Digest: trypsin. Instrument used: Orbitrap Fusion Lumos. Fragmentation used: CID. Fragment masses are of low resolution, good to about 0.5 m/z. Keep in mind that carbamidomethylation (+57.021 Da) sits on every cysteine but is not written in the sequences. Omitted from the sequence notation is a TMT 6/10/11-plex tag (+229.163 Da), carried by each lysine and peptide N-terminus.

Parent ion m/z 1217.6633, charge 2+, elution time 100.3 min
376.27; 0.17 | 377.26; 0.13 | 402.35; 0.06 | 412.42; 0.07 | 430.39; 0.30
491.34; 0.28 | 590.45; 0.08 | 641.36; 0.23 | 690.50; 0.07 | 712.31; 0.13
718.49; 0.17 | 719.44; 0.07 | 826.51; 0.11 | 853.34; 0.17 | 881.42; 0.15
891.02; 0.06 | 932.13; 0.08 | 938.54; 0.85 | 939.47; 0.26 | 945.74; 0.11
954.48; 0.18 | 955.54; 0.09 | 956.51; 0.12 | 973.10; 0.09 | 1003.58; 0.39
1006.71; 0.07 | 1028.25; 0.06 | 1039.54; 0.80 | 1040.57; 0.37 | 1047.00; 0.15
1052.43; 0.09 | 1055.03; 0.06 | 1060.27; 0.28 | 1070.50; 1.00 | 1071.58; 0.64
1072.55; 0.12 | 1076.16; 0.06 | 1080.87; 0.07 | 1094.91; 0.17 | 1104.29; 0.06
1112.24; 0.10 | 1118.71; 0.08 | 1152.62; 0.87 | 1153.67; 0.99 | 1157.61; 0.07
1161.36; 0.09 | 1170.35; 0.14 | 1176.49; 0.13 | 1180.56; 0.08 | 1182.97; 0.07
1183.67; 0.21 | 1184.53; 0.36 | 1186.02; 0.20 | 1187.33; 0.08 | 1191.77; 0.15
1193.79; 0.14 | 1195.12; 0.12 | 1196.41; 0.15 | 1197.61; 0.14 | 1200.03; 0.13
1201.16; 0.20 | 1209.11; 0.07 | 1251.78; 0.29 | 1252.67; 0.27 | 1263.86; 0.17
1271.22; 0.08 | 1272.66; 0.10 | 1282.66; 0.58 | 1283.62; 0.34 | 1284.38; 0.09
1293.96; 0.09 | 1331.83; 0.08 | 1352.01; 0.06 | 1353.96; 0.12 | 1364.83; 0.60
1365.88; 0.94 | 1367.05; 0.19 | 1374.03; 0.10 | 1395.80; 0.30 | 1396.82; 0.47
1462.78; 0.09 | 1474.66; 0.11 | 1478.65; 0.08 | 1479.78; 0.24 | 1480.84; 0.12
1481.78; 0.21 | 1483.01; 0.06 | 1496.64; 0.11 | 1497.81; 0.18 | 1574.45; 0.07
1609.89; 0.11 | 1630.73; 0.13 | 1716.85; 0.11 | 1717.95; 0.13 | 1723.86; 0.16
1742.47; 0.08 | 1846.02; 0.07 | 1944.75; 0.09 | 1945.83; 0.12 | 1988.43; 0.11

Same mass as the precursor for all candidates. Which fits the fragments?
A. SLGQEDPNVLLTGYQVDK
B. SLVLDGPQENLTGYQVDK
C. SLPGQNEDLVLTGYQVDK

Option: C; peptide: SLPGQNEDLVLTGYQVDK.

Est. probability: 99%
Matched peaks:
1070.50: b8
1152.62: y8
938.54: y6
1039.54: y7
1071.58: b8 iso1
1364.83: y10
1282.66: b10
1040.57: y7 iso1
1283.62: b10 iso1
1395.80: b11
430.39: b2
1251.78: y9
491.34: y2
1252.67: y9 iso1
939.47: y6 iso1
1479.78: y11 or b12-NH3
1183.67: b9
954.48: y15++
718.49: y4
376.27: y1
881.42: y5
712.31: b5
1717.95: b14 iso1
826.51: b6
1716.85: b14
1462.78: y11-NH3
955.54: b7
590.45: y3
719.44: y4 iso1
412.42: b2-H2O
402.35: a2